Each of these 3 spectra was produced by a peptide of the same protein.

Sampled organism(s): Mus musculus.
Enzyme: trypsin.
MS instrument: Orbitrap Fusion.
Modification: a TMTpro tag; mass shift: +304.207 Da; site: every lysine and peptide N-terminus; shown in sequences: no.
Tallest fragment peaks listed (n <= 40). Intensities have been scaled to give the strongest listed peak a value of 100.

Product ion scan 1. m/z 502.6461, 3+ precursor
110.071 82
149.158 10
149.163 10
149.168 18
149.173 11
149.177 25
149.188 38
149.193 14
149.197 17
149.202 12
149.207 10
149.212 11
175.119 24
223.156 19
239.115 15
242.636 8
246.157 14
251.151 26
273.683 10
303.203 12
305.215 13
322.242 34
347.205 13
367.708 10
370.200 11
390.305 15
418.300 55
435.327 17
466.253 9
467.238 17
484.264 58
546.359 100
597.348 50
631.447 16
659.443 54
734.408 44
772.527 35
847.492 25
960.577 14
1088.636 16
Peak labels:
m/z 110.071: immonium H
m/z 175.119: y1
m/z 223.156: LH-CO internal
m/z 239.115: HT internal
m/z 242.636: y4++
m/z 246.157: y2
m/z 251.151: LH internal
m/z 305.215: whole tag
m/z 347.205: y3
m/z 367.708: y6++
m/z 390.305: a1
m/z 418.300: b1
m/z 466.253: y4-H2O
m/z 467.238: y4-NH3
m/z 484.264: y4
m/z 546.359: b2
m/z 597.348: y5
m/z 631.447: a3
m/z 659.443: b3
m/z 734.408: y6
m/z 772.527: b4
m/z 847.492: y7
m/z 960.577: y8
m/z 1088.636: y9
Call: LQILHIHTAR (0.99)

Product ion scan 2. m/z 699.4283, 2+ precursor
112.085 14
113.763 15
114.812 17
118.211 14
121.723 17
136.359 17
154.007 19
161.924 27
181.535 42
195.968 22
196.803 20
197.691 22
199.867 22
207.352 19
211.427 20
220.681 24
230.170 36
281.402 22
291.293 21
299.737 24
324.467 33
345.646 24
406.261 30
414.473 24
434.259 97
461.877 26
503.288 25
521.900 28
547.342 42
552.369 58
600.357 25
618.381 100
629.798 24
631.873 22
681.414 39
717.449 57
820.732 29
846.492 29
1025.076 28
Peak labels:
m/z 406.261: a1
m/z 434.259: b1
m/z 547.342: b2
m/z 552.369: y2
m/z 618.381: b3
m/z 681.414: y3
m/z 717.449: b4
m/z 846.492: b5
Call: ELAVETK (0.98)

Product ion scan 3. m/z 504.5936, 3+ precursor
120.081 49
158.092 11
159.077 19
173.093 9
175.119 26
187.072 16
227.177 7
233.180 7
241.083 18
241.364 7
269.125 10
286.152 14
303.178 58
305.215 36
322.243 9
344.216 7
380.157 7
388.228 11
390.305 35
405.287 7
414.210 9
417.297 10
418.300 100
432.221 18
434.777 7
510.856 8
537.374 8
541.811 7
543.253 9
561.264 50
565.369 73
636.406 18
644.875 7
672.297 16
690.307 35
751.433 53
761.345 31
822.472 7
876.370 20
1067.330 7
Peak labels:
m/z 120.081: immonium F
m/z 158.092: y1-NH3
m/z 159.077: AD-CO internal
m/z 175.119: y1
m/z 187.072: AD internal
m/z 286.152: y2-NH3
m/z 303.178: y2
m/z 305.215: whole tag
m/z 390.305: a1
m/z 414.210: y3-H2O
m/z 418.300: b1
m/z 432.221: y3
m/z 537.374: a2
m/z 543.253: y4-H2O
m/z 561.264: y4
m/z 565.369: b2
m/z 636.406: b3
m/z 672.297: y5-H2O
m/z 690.307: y5
m/z 751.433: b4
m/z 761.345: y6
m/z 822.472: b5
m/z 876.370: y7
Call: LFADAEEEQR (0.99)

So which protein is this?
Vesicle-fusing ATPase (Nsf, P46460).

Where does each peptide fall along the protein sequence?
LFADAEEEQR (305-314), LQILHIHTAR (404-413), ELAVETK (428-434).

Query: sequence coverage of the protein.
They cover 4% of the protein, 27 of its 744 residues.